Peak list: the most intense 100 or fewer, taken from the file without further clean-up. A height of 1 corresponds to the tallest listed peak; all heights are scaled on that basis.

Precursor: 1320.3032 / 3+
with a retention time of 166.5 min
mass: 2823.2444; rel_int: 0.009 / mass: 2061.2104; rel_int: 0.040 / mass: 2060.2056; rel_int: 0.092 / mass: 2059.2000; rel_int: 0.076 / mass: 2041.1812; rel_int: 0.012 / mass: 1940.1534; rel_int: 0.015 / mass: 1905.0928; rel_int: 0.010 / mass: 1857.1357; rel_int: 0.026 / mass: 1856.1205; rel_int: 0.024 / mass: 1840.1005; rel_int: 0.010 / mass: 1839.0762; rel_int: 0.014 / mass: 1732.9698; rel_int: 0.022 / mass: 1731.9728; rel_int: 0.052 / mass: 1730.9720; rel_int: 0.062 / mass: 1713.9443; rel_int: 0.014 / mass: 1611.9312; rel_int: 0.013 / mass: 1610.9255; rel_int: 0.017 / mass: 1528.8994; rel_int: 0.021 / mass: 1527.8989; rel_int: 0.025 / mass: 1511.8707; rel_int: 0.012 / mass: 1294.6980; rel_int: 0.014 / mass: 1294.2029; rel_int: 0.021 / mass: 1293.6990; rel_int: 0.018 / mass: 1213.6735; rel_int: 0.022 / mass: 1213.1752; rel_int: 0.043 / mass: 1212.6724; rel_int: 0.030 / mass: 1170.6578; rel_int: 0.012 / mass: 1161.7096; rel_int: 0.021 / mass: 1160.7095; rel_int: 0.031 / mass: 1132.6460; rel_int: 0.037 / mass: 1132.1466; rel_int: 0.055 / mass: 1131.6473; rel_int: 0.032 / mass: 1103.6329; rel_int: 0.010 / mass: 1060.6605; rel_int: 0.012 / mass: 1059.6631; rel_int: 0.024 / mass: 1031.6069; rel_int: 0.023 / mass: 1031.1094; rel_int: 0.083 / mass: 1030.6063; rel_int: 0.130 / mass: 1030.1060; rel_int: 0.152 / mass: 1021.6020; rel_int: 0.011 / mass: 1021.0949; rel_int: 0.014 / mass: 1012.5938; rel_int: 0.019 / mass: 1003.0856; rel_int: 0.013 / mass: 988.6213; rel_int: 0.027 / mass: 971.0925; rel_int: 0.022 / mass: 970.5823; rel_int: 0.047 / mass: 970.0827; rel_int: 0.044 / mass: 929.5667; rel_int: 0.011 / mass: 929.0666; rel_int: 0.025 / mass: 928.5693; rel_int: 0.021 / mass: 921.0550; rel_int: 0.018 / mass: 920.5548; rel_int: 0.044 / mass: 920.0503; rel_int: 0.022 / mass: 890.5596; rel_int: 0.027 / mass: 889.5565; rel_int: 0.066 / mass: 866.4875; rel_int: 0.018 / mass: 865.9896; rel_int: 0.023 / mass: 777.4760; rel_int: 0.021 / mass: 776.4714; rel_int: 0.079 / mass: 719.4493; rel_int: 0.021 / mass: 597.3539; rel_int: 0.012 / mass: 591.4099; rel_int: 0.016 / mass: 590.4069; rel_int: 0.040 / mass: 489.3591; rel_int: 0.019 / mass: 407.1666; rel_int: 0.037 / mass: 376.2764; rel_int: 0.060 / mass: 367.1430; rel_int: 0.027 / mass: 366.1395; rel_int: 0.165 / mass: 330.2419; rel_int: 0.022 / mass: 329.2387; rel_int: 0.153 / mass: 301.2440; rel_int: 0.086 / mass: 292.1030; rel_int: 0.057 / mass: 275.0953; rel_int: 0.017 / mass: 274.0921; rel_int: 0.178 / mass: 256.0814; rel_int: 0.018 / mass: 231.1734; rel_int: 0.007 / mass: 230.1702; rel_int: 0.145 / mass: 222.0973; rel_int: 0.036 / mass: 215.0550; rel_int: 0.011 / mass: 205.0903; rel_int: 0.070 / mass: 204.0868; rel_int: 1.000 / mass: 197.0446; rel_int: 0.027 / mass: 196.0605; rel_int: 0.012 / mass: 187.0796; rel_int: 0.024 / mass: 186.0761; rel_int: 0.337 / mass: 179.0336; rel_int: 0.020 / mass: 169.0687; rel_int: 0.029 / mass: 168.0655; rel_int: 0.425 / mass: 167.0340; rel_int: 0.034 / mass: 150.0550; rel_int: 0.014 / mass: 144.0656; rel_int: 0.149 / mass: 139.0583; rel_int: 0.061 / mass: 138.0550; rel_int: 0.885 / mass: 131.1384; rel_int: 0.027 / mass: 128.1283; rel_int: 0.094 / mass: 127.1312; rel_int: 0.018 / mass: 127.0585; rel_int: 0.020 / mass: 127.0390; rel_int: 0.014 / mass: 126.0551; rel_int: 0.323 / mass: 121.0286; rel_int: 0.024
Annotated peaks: 376.2764 -> y1 +K[+229.1629] | 489.3591 -> y2 +L | 590.4069 -> y3 +T | 719.4493 -> y4 +E | 776.4714 -> y5 +G | 889.5565 -> y6 +L | 988.6213 -> y7 +V | 1059.6631 -> y8 +A | 1160.7095 -> y9 +T | 1527.8989 -> y13 | 329.2387 -> b1 +[+229.1629]-V | 597.3539 -> b4 +PGN | 301.2440 -> a1 | 138.0550 -> oxonium HexNAc fragment | 144.0656 -> oxonium HexNAc fragment | 168.0655 -> oxonium HexNAc-2H2O | 186.0761 -> oxonium HexNAc-H2O | 204.0868 -> oxonium HexNAc | 366.1395 -> oxonium HexHexNAc | 928.5693 -> Y0++ | 1030.1060 -> Y1++ | 1131.6473 -> Y2++ | 1212.6724 -> Y3++ | 1293.6990 -> Y4++ | 1856.1205 -> Y0 | 2059.2000 -> Y1 | 230.1702 -> intact tag | 127.1312 -> reporter | 128.1283 -> reporter | 131.1384 -> reporter | 139.0583 -> oxonium HexNAc fragment iso1 | 169.0687 -> oxonium HexNAc-2H2O iso1 | 187.0796 -> oxonium HexNAc-H2O iso1 | 205.0903 -> oxonium HexNAc iso1 | 231.1734 -> intact tag iso1 | 330.2419 -> b1 iso1 | 367.1430 -> oxonium HexHexNAc iso1 | 591.4099 -> y3 iso1 | 777.4760 -> y5 iso1 | 890.5596 -> y6 iso1 | 929.0666 -> Y0++ iso1 | 929.5667 -> Y0++ iso2 | 1030.6063 -> Y1++ iso1 | 1031.1094 -> Y1++ iso2 | 1031.6069 -> Y1++ iso3 | 1060.6605 -> y8 iso1 | 1132.1466 -> Y2++ iso1 | 1132.6460 -> Y2++ iso2 | 1161.7096 -> y9 iso1 | 1213.1752 -> Y3++ iso1 | 1213.6735 -> Y3++ iso2 | 1294.2029 -> Y4++ iso1 | 1294.6980 -> Y4++ iso2 | 1528.8994 -> y13 iso1 | 1857.1357 -> Y0 iso1 | 2060.2056 -> Y1 iso1 | 2061.2104 -> Y1 iso2
Match: [+229.1629]-VPGNVTAVLGETLK[+229.1629] plus an N-glycan near 2102 Da; its composition is open, taking the precursor as the M+1 isotope peak (0.90)

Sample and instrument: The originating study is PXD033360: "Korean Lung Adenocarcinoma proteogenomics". Taxon: Homo sapiens. Protease for the digest: trypsin. Instrument used: Q Exactive. Fragmentation used: HCD.